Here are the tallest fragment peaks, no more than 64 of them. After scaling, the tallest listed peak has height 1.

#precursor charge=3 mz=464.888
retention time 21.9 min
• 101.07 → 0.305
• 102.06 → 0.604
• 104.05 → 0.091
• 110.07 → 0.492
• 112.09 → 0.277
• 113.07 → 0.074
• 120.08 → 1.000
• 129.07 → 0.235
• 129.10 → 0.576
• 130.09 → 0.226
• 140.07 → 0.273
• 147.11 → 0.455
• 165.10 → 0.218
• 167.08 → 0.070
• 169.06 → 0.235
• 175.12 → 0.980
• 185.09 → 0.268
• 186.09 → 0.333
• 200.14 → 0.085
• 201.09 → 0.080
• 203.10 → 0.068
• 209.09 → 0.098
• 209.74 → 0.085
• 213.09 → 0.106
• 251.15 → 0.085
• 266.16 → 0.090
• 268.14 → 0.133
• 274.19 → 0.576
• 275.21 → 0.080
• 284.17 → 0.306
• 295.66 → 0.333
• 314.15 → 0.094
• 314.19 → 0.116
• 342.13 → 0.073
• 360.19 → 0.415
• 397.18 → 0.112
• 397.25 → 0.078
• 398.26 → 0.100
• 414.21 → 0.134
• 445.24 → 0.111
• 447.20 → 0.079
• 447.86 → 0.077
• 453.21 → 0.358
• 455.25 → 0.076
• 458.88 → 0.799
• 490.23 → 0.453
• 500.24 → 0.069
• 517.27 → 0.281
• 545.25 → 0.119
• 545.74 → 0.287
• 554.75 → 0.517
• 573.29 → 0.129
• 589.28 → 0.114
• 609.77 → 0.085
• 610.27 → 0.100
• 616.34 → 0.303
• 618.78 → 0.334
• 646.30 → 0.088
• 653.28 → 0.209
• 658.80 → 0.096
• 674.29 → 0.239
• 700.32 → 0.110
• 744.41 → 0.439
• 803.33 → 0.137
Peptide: QREMEEQMRR - near certain
Modifications: none; Molecular formula: C53H93N21O19S2; Explained intensity: 42%; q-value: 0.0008; Protein: Splicing factor, proline- and glutamine-rich (SFPQ, P23246); Measured neutral mass: 1391.642 Da
Annotated peaks: {"175.12": "y1+", "458.88": "p-H2O+++", "102.06": "imm. E", "554.75": "y8++", "490.23": "y7++", "360.19": "y5++", "295.66": "y4++", "101.07": "a1+", "545.74": "y8-H2O++", "112.09": "imm. R-NH3", "674.29": "b5+", "803.33": "b6+", "414.21": "b3+", "268.14": "b2-NH3+", "573.29": "y4-NH3+", "545.25": "b4+", "314.19": "y2-NH3+", "397.18": "b3-NH3+", "445.24": "y3-NH3+", "104.05": "imm. M", "646.30": "a5+", "609.77": "b9++"}

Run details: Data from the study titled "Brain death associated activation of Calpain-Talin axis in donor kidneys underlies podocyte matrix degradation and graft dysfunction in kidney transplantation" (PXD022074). Taxonomy: Homo sapiens. Sample conditions: run type: fraction series; material: kidney cortex biopsy, pooled; fraction: gel slice 08. Enzyme: trypsin. The instrument used was Q Exactive HF.